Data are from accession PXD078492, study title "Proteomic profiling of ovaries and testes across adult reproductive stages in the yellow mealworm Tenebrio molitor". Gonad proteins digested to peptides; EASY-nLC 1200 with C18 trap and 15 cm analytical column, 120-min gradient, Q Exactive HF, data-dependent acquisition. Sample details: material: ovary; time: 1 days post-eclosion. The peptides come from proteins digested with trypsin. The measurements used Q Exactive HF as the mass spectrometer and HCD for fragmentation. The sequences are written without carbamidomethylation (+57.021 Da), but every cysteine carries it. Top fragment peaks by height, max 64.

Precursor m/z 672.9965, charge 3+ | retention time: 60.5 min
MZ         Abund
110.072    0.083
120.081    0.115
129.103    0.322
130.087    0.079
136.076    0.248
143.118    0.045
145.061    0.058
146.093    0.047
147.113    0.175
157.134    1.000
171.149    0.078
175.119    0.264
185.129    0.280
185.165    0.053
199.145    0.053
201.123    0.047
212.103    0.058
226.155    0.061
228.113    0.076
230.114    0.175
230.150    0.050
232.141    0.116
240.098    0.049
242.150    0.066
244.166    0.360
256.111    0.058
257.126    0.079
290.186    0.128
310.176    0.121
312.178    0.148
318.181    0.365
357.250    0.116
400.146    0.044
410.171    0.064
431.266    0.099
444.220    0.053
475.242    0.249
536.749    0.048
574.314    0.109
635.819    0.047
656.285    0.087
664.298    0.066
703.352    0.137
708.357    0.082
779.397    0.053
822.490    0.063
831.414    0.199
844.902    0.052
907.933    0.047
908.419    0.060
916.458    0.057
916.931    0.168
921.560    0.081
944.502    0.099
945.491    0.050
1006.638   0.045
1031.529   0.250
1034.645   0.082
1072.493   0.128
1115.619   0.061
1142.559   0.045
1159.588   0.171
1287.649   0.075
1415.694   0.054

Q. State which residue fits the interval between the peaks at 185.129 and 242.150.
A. Taking the difference yields 57.021, in agreement with glycine (G), residue mass 57.021.

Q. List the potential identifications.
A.
1. AIGSGSEGAQQSLQEVYHR (prob. 99%)

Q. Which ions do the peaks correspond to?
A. 110.072 is imm H, 136.076 is imm Y, 145.061 is int(GS), 157.134 is a2, 175.119 is y1, 185.129 is b2, 201.123 is int(SL), 242.150 is b3, 257.126 is int(QQ), 312.178 is y2, 475.242 is y3, 574.314 is y4, 635.819 is y10-NH3 2+, 703.352 is y5, 708.357 is y12 2+, 831.414 is y6, 844.902 is y15 2+, 907.933 is y17-H2O 2+, 908.419 is y17-NH3 2+, 916.931 is y17 2+, 944.502 is y7, 1031.529 is y8, 1142.559 is y9-NH3, 1159.588 is y9, 1287.649 is y10, 1415.694 is y12